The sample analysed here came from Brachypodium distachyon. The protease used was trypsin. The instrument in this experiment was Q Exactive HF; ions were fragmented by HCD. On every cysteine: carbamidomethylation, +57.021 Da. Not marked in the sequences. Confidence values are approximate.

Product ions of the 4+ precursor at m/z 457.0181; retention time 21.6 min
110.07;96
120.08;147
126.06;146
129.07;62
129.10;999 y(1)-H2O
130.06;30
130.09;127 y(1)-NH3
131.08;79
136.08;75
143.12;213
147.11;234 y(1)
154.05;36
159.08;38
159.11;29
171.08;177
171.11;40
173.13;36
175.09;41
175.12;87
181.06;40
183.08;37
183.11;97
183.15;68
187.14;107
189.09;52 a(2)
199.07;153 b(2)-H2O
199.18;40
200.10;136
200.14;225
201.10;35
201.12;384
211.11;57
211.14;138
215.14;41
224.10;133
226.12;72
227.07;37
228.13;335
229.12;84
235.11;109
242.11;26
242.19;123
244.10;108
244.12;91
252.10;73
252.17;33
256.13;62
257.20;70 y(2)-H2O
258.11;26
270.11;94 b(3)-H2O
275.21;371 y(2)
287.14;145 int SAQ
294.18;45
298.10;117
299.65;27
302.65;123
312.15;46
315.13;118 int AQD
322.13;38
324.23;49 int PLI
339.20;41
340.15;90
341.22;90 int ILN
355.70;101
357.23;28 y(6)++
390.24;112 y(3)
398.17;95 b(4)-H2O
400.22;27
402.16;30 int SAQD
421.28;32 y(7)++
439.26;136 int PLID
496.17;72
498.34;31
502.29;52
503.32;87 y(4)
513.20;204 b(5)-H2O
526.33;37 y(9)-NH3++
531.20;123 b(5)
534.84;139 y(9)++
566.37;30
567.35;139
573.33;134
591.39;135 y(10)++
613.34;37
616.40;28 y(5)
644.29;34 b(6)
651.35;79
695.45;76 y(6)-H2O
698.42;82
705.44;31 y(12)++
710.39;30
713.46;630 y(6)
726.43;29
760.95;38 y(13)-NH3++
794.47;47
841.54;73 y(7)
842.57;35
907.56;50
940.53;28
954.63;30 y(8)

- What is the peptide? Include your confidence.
  ESAQDILNLKPLIDKK
Posterior probability: 99%
Runners-up: none close

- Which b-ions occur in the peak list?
  b5 and b6.

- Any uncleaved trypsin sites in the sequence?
  1 left uncut: after K15.

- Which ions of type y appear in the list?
  y1, y2, y3, y4, y5, y6, y7, y8, y9, y10 and y12.

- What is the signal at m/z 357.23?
  m/z 357.23 corresponds to y(6)++, i.e. the last 6 residues (PLIDKK), charge 2+.